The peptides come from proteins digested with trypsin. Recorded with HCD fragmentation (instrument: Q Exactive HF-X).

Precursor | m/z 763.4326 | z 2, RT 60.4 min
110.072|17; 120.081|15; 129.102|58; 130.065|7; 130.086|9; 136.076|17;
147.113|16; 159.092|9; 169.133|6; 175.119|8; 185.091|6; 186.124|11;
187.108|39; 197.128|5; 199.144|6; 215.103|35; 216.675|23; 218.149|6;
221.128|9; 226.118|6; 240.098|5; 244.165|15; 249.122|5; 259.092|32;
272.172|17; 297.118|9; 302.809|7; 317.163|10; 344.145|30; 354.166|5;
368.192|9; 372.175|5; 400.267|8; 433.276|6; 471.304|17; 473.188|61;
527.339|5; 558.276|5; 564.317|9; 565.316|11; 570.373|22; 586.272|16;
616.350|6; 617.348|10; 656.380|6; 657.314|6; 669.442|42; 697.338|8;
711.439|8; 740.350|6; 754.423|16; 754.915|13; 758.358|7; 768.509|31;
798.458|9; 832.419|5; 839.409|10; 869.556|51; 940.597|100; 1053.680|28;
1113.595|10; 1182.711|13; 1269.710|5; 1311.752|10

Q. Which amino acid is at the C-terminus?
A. That is arginine (R).

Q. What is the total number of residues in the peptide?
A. Length: 14 residues.

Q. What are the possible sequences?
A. {"DVEEIATVVVAKPR": "99%"}

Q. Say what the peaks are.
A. 175.119 [y1]; 187.108 [a2]; 199.144 [internal-VV]; 215.103 [b2]; 259.092 [internal-EE]; 272.172 [y2]; 344.145 [b3]; 354.166 [internal-EEI-H2O]; 372.175 [internal-EEI]; 400.267 [y3]; 471.304 [y4]; 473.188 [b4]; 527.339 [y10^2]; 558.276 [a5]; 570.373 [y5]; 586.272 [b5]; 656.380 [y12^2]; 657.314 [b6]; 669.442 [y6]; 740.350 [b7-H2O]; 754.423 [prec-H2O^2]; 754.915 [prec-NH3^2]; 758.358 [b7]; 768.509 [y7]; 839.409 [b8-H2O]; 869.556 [y8]; 940.597 [y9]; 1053.680 [y10]; 1182.711 [y11]; 1311.752 [y12]

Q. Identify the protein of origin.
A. Protein LLP homolog (Llph, Q9D945), residues 43 to 56.

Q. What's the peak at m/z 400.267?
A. What appears at m/z 400.267 is y3, namely the last 3 residues (KPR), charge 1+.